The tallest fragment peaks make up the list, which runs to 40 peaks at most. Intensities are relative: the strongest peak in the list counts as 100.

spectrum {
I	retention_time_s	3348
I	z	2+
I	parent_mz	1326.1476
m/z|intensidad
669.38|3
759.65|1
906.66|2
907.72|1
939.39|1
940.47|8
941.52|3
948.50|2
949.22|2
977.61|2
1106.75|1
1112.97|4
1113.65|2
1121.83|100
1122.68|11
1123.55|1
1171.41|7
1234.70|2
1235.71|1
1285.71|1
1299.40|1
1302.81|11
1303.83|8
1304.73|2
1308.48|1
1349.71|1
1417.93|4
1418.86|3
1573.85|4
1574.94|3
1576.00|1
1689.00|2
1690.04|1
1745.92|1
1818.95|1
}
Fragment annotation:
m/z 906.66: y8+
m/z 1106.75: y10+
m/z 1302.81: y12+
m/z 1417.93: y13+
m/z 1573.85: y15+
m/z 1121.83: y21++
m/z 1171.41: y22++
m/z 1234.70: b11+
m/z 1349.71: b12+
m/z 1745.92: b16+
m/z 907.72: y8+ M+1
m/z 1235.71: b11+ M+1
m/z 1303.83: y12+ M+1
m/z 1574.94: y15+ M+1
Top hit: FYVPPTQ[+0.9840]EDGVDPVEAFAQNVLSK
Confidence: fair
Measured neutral mass: 2650.281 Da

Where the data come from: Sample origin: Homo sapiens. Sample details: strain: HEK293T; material: cells; treatment: bait: MALAT1-targeting guide RNA; method: CARPID proximity labelling, LC-MS/MS. The digestion used trypsin. Expect fragment mass errors of up to 0.5 m/z.